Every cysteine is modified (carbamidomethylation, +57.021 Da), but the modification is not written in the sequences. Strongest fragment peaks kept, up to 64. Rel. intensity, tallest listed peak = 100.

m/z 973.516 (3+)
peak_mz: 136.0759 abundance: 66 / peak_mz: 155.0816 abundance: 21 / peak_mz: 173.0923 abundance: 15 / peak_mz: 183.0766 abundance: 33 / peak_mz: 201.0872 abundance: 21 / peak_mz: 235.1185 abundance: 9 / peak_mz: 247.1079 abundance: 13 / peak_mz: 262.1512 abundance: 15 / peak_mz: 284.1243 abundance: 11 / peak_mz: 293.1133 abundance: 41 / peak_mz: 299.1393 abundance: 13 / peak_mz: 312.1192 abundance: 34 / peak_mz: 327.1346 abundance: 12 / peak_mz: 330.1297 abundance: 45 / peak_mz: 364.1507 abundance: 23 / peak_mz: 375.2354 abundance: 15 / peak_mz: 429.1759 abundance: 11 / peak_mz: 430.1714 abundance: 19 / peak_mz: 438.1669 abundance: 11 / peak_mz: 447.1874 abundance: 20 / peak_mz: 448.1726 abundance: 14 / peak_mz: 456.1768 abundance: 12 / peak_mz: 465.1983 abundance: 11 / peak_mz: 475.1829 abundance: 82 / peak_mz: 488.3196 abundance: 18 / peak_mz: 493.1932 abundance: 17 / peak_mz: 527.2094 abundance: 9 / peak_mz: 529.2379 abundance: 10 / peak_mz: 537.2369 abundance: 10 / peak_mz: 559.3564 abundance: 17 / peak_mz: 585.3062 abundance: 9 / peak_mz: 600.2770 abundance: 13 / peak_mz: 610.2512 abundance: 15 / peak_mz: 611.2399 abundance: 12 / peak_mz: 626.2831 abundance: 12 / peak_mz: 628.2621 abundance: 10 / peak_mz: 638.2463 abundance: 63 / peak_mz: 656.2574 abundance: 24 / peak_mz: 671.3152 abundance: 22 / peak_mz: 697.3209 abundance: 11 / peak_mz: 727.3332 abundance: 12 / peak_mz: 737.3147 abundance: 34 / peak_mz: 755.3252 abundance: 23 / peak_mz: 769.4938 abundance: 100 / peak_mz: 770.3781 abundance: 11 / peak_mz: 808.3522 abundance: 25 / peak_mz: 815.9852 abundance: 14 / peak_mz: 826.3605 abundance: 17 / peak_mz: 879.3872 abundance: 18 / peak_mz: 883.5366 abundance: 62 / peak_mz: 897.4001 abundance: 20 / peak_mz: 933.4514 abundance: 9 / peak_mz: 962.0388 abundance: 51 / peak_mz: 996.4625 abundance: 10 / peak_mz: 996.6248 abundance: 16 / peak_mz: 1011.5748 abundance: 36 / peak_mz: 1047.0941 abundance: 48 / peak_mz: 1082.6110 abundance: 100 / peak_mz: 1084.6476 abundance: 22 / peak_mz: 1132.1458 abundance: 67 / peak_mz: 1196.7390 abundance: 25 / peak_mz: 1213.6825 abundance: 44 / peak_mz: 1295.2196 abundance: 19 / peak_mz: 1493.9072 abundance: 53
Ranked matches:
1) EAEYYVAAVYEHPSILSLNPLALISR (prob. 99%)
Modified residues: none | Monoisotopic mass: 2917.5226 Da | Intensity explained: 85% | Bonds covered: 18 of 25 | Observed mass: 2917.526 Da | Stretches of unproven order: E1-A2, Y10-E11, P13-I15, L16-S17, P20-L21, S25-R26
Assignments:
  136.08 immonium Y
  173.09 a2
  183.08 b2-H2O
  201.09 b2
  235.12 int HP
  262.15 y2
  293.11 int EY
  299.14 int YY-CO
  312.12 b3-H2O
  327.13 int YY
  330.13 b3
  364.15 int AEY
  375.24 y3
  430.17 int YEH
  438.17 int EYY-H2O
  456.18 int EYY
  465.20 a4
  475.18 b4-H2O
  488.32 y4
  493.19 b4
  529.24 int VYEH
  559.36 y5
  628.26 a5
  638.25 b5-H2O
  656.26 b5
  727.33 a6
  737.31 b6-H2O
  755.33 b6
  769.49 y7
  808.35 b7-H2O
  815.99 y15++
  826.36 b7
  879.39 b8-H2O
  883.54 y8
  897.40 b8
  962.04 y17++
  996.46 b9
  996.62 y9
  1011.57 y18++
  1047.09 y19++
  1082.61 y20++
  1132.15 y21++
  1196.74 y11
  1213.68 y22++
  1295.22 y23++
  1493.91 y14

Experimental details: The sample was taken from Homo sapiens. The data were collected using HCD fragmentation.